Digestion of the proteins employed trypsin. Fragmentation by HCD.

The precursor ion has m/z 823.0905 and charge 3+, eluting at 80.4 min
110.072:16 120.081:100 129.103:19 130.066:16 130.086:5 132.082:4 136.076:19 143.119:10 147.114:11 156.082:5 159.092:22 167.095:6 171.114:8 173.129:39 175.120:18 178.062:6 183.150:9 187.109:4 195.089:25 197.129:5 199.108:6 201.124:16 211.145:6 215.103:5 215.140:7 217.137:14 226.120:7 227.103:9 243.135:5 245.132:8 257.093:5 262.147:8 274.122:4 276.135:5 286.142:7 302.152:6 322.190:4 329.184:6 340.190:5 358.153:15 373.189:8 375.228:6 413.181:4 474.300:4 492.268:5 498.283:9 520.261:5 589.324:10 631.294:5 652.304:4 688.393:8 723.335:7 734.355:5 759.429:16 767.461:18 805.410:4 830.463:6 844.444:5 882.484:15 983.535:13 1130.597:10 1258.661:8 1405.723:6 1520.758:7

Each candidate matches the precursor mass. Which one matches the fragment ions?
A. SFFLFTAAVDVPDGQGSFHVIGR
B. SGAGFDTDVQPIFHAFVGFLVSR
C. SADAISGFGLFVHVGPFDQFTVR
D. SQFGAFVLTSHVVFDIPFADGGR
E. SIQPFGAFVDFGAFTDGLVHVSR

Option E. Compare the matched b and y ions: 1 for A, 4 for B, 2 for C, 1 for D and 12 for E.

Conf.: 0.90
Fragment ions:
110.072: immonium H
120.081: immonium F
143.119: int GL-CO
171.114: int GL
173.129: a2
175.120: y1
187.109: int VS
201.124: b2
215.103: int VD
217.137: int PF-CO
226.120: int QP
245.132: int PF
276.135: int FGA
286.142: int DGL
302.152: int PFG
329.184: b3
373.189: int QPF
375.228: y7-H2O++
492.268: y9++
498.283: y4
520.261: int PFGAF
767.461: y7
882.484: y8
983.535: y9
1130.597: y10
1258.661: y12
1405.723: y13
1520.758: y14